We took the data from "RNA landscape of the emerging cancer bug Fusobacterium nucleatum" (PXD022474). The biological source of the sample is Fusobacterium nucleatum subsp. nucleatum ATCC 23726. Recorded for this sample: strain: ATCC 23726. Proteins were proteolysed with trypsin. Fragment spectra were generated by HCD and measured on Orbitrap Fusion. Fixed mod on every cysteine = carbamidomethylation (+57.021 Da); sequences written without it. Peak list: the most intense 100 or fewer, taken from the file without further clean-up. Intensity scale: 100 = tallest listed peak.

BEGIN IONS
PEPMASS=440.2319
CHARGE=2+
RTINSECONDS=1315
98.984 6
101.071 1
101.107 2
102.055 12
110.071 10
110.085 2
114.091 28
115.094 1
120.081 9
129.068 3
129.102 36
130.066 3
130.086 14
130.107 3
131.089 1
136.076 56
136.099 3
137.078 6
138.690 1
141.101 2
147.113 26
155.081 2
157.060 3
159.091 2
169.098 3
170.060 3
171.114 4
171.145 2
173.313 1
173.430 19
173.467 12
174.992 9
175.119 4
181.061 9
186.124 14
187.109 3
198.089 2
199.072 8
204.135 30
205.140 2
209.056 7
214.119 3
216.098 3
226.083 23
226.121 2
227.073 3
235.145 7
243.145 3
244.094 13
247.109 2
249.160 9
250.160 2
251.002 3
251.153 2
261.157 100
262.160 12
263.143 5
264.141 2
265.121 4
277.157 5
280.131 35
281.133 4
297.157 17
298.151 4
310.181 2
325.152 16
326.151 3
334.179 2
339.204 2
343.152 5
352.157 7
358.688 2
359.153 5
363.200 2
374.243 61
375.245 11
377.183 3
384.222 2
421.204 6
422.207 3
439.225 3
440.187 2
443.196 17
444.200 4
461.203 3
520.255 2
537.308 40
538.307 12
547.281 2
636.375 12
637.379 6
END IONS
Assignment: ENVYLGGK
Estimated confidence: low, 50%
Other possibilities: ENVYIGGK [low, 50%]
What each peak is (first sequence): imm. K at 101.107, a1 at 102.055, y1-H2O at 129.102, y1-NH3 at 130.086, y1-H2O isotope at 130.107, y1-NH3 isotope at 131.089, imm. Y at 136.076, imm. Y isotope at 137.078, y1 at 147.113, internal-LG at 171.114, y2-H2O at 186.124, y2-NH3 at 187.109, y2 at 204.135, y2 isotope at 205.140, internal-NV at 214.119, a2 at 216.098, b2-H2O at 226.083, y3-H2O at 243.145, b2 at 244.094, internal-YL-CO at 249.160, y3 at 261.157, y3 isotope at 262.160, internal-YL at 277.157, y6-NH3++ at 310.181, b3-H2O at 325.152, internal-YLG at 334.179, y4 at 374.243, y4 isotope at 375.245, internal-NVY at 377.183, y5 at 537.308, y5 isotope at 538.307, y6 at 636.375, y6 isotope at 637.379